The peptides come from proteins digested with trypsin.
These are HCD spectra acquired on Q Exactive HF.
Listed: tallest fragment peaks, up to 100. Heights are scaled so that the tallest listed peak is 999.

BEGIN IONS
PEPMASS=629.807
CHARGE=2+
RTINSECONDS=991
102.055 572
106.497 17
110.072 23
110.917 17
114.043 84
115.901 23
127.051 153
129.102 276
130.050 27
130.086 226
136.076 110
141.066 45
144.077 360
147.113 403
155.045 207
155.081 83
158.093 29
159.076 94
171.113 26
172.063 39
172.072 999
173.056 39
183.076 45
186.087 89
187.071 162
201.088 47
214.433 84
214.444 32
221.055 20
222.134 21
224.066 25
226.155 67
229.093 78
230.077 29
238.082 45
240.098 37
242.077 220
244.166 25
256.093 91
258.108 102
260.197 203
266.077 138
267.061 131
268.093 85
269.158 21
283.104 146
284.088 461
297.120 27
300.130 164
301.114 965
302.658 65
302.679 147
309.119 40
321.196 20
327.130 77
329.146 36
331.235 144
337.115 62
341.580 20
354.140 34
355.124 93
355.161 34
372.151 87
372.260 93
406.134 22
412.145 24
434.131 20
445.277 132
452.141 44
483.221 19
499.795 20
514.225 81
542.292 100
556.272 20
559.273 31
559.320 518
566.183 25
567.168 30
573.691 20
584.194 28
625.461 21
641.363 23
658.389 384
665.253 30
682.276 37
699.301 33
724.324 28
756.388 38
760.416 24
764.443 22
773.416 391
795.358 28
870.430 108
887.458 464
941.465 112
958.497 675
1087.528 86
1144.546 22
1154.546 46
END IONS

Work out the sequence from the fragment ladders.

A neutral mass of 1257.599 Da follows from the precursor at m/z 629.807 with charge 2+.

With water plus a proton (19.018) as the starting point, the y ladder from the C-terminus reads:
y1 147.113: +128.095 = K
y2 260.197: +113.084 = L/I
y3 331.235: +71.038 = A
y4 445.277: +114.042 = N
y5 559.320: +114.043 = N
y6 658.389: +99.069 = V
y7 773.416: +115.027 = D
y8 887.458: +114.042 = N
y9 958.497: +71.039 = A
y10 1087.528: +129.031 = E
Difference between MH+ and the last y ion: 171.08 = a gap consistent with G + N

Here is the b series, read from the N-terminus and starting from a proton (1.007):
b2 172.072: +171.065 = a gap consistent with G + N
b3 301.114: +129.042 = E
b4 372.151: +71.037 = A

Putting the steps together: <171.065>EANDVNNALK. This is not a full sequence. Leu and Ile weigh the same, so both are written L.

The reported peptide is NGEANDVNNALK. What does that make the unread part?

171.065 Da is NG, whose residues add up to 171.064.
Whole peptide: calculated 1257.595 Da, measured 1257.599.

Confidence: confident, 99%
Annotated peaks: 102.055 immonium E, 129.102 y1-18, 130.086 y1-17, 144.077 a2, 147.113 y1, 155.045 b2-17, 158.093 int(AN-28), 159.076 int(GE-28), 172.072 b2, 183.076 int(EA-18), 186.087 int(AN), 187.071 int(GE), 201.088 int(EA), 229.093 int(NN), 230.077 int(ND), 240.098 int(GEA-18), 258.108 int(GEA), 260.197 y2, 283.104 b3-18, 284.088 b3-17, 300.130 int(NNA), 301.114 b3, 329.146 int(NDV), 331.235 y3, 354.140 b4-18, 355.124 b4-17, 372.151 b4, 445.277 y4, 542.292 y5-17, 559.320 y5, 584.194 b6-17, 641.363 y6-17, 658.389 y6, 682.276 b7-18, 756.388 y7-17, 773.416 y7, 870.430 y8-17, 887.458 y8, 941.465 y9-17, 958.497 y9, 1087.528 y10